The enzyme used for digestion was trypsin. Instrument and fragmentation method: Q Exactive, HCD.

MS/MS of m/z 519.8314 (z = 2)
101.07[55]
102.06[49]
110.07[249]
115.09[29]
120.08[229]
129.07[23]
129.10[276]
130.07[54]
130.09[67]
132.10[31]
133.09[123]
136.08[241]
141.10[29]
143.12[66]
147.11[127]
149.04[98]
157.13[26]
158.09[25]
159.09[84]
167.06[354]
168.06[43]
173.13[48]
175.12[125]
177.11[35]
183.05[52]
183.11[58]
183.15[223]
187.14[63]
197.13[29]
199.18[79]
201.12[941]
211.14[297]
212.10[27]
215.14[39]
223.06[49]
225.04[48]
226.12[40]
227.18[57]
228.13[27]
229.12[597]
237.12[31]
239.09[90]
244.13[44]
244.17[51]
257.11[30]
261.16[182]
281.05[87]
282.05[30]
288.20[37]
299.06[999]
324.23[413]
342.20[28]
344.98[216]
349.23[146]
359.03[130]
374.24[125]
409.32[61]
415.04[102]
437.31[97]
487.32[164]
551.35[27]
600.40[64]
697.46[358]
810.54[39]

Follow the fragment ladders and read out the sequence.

For precursor m/z 519.8314 and charge 2+: neutral mass 1037.648 Da.

Here is the y series, read from the C-terminus and starting from water plus a proton (19.018):
y1 147.11: +128.09 = K
y2 261.16: +114.05 = N
y3 374.24: +113.08 = L/I
y4 487.32: +113.08 = L/I
y5 600.40: +113.08 = L/I
y6 697.46: +97.06 = P
y7 810.54: +113.08 = L/I
Spacing between the final y ion and MH+: 228.12 = a gap consistent with D + L/I, or E + V

Stepping through the b ions from the N-terminus, beginning from a proton (1.007):
b2 229.12: +228.11 = a gap consistent with D + L/I, or E + V, or M + P
b3 342.20: +113.08 = L/I

Reading, N- to C-terminus: (228.11 Da)LPLLLNK (unresolved stretches are given as masses). L stands for leucine or isoleucine, which have the same mass.

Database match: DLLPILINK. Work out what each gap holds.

Gap 228.11 -> DL (228.111)
Its calculated mass is 1037.648 Da, and the precursor gives 1037.648.

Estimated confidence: confident, 99%
Fragment assignments: 147.11 y1, 261.16 y2, 374.24 y3, 487.32 y4, 244.17 y4²⁺, 600.40 y5, 697.46 y6, 349.23 y6²⁺, 810.54 y7, 229.12 b2, 342.20 b3, 129.10 y1-H2O, 130.09 y1-NH3, 244.13 y2-NH3, 201.12 a2, 324.23 int LLP, 437.31 int LLPI, 551.35 int PILIN